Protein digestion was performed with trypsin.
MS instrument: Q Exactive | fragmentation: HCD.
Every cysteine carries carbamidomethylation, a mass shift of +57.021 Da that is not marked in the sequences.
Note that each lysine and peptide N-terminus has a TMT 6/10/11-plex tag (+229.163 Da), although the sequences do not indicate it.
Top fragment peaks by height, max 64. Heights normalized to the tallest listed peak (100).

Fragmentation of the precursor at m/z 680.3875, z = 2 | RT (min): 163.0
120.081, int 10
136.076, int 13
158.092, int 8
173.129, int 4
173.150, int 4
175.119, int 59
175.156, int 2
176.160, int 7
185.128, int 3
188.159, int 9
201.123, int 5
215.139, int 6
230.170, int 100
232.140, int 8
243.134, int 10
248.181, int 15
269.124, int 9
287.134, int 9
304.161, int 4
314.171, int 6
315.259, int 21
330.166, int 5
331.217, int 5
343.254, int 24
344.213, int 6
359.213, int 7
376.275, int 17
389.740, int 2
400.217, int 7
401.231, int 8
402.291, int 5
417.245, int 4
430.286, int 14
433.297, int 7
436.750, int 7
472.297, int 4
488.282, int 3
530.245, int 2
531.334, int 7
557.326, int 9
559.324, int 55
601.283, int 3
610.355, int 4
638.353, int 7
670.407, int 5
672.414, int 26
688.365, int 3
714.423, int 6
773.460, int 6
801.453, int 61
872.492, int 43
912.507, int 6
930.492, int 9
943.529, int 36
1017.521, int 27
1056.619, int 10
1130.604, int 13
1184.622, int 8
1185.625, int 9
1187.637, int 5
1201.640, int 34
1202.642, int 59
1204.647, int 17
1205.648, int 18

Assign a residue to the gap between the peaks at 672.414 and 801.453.
That is a gap of 129.039, so it matches glutamate (E) (residue mass 129.043).

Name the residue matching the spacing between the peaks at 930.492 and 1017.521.
Spacing 87.029 -> serine (S), residue mass 87.032.

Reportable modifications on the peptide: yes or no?
Yes, the peptide bears deamidation on Q9.

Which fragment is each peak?
175.119 is y1 +R, 304.161 is y2 +Q[Deamidated], 417.245 is y3 +L, 488.282 is y4 +A, 688.365 is y6 +EA, 401.231 is y7++ +L, 930.492 is y8 +E, 1017.521 is y9 +S, 343.254 is b1 +L, 430.286 is b2 +S, 559.324 is b3 +E, 672.414 is b4 +L, 801.453 is b5 +E, 872.492 is b6 +A, 943.529 is b7 +A, 1056.619 is b8 +L, 158.092 is y1-NH3, 287.134 is y2-NH3, 400.217 is y3-NH3, 315.259 is a1, 402.291 is a2, 531.334 is a3, 773.460 is a5, 185.128 is AL internal, 215.139 is EL-CO internal, 243.134 is EL internal, 314.171 is LEA internal, 330.166 is SEL internal, 230.170 is intact tag

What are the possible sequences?
1) LSELEAALQ[Deamidated]R (99%)

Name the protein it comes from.
Keratin, type II cytoskeletal 8 (KRT8, P05787), residues 353 to 362.